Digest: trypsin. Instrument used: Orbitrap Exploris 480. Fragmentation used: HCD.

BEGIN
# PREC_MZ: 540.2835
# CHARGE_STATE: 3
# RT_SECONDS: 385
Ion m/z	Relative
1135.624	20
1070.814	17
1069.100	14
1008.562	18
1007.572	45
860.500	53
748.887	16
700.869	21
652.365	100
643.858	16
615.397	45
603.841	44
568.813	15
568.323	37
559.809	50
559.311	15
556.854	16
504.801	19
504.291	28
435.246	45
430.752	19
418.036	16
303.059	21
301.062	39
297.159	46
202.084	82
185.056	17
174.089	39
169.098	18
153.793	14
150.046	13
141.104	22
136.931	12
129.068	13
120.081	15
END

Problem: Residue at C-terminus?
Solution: Arginine (R).

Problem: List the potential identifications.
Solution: NSNPAQFSSAPKKSR, probability 99%

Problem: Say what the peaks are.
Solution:
imm(F) 120.081
internal PA-CO 141.104
internal PA 169.098
a2 174.089
b2-NH3 185.056
b2 202.084
internal PAQ 297.159
y8++ 430.752
y12+++ 435.246
y9++ 504.291
y10-H2O++ 559.311
y10-NH3++ 559.809
y10++ 568.323
y11++ 603.841
y5 615.397
y12-NH3++ 643.858
y12++ 652.365
y13-NH3++ 700.869
y8 860.500
y9 1007.572
y10 1135.624